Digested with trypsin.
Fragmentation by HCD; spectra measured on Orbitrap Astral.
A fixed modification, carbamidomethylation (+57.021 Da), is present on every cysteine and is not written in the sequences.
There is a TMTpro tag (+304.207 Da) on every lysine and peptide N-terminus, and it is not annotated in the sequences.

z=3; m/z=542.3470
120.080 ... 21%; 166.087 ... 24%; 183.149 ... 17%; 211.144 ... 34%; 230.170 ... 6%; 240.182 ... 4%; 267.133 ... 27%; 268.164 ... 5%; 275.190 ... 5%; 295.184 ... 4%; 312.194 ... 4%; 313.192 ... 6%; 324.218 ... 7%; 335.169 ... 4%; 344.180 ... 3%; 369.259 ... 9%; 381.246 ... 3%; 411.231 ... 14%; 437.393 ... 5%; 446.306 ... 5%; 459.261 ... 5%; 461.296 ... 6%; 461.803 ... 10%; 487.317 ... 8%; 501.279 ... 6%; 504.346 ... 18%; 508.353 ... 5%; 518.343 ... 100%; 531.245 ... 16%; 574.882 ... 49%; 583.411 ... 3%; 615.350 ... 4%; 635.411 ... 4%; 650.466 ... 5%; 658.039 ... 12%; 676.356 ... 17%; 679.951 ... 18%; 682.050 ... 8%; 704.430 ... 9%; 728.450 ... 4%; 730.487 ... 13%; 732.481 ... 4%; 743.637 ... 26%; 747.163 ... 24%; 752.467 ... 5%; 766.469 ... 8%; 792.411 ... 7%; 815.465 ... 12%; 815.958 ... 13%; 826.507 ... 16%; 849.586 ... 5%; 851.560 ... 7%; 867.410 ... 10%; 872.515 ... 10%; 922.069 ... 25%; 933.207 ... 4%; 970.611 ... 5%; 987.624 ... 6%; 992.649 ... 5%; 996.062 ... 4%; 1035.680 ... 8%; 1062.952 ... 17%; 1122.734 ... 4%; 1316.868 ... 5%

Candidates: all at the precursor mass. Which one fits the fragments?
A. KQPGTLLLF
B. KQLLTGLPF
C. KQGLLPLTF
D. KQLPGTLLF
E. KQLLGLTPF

Choose C, KQGLLPLTF.

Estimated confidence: 99%
Annotated peaks: 518.34 [b4^2], 574.88 [b5^2], 267.13 [y2], 166.09 [y1], 120.08 [imm F], 679.95 [b7^2], 730.49 [b8^2], 461.80 [b3^2], 369.26 [b1^2], 1035.68 [b4], 459.26 [y4-18], 312.19 [internal-PLT], 381.25 [internal-GLLP]